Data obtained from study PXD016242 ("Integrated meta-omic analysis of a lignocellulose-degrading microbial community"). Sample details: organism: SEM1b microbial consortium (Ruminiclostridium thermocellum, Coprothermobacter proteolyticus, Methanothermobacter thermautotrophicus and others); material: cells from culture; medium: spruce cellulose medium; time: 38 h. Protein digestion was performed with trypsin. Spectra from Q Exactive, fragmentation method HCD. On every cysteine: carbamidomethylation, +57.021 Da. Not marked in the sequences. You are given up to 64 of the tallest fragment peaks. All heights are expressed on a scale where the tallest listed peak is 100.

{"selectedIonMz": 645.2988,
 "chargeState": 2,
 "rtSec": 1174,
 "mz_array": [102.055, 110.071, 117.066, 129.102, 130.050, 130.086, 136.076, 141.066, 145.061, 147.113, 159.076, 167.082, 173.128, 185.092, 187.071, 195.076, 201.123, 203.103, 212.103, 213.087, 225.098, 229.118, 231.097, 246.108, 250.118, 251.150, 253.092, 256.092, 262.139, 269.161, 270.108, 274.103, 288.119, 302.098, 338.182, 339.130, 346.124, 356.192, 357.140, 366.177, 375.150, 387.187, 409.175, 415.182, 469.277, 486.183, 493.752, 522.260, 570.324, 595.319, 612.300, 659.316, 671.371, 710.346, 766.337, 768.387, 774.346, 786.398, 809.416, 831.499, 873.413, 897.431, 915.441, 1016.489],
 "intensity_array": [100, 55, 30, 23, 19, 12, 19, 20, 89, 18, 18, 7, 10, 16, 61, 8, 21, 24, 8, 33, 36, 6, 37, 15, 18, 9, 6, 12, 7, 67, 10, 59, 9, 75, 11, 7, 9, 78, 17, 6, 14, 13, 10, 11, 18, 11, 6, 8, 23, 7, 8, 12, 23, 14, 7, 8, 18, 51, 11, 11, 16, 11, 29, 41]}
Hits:
1. SGETEDTTISHL [0.99]
Molecular formula: C52H84N14O24; Error: +3.7 ppm; Explained intensity: 72%; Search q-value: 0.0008; Source protein: Enolase (eno, B5Y9E0); Organism: Coprothermobacter proteolyticus; Termini: one end was not made by the enzyme
Fragment ions: 102.055 imm. E; 110.071 imm. H; 117.066 a2; 145.061 b2; 159.076 internal GE-CO; 173.128 internal IS-CO; 185.092 internal TT-H2O; 187.071 internal GE; 201.123 internal IS; 203.103 internal TT; 213.087 internal ET-H2O; 225.098 internal SH; 231.097 internal ET; 246.108 a3; 251.150 y2-H2O; 256.092 b3-H2O; 269.161 y2; 270.108 internal GET-H2O; 274.103 b3; 288.119 internal GET; 338.182 y3-H2O; 346.124 internal TED; 356.192 y3; 357.140 b4-H2O; 375.150 b4; 469.277 y4; 486.183 b5-H2O; 570.324 y5; 671.371 y6; 768.387 y7-H2O; 786.398 y7; 897.431 y8-H2O; 915.441 y8; 1016.489 y9